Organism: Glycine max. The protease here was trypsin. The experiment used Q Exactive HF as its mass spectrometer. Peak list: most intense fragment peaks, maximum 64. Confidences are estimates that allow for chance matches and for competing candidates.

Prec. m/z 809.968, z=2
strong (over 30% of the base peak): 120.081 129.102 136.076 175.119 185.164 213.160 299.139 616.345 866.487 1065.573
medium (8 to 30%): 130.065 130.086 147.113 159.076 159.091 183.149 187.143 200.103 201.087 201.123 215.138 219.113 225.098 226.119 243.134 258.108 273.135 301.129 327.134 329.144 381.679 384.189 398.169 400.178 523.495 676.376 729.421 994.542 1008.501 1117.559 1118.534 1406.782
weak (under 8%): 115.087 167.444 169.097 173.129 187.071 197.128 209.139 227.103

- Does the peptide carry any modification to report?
  No, none.

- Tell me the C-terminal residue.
  Arginine [R].

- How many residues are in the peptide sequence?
  The peptide is 15 residues long.

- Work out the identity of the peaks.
  175.119 (y1), 213.160 (b2), 185.164 (a2), 866.487 (y8), 1065.573 (y10), 616.345 (y6), 994.542 (y9), 1406.782 (y13), 729.421 (y7)

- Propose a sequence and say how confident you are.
  LVLEVAQHLGEGVVR
Certainty: 99%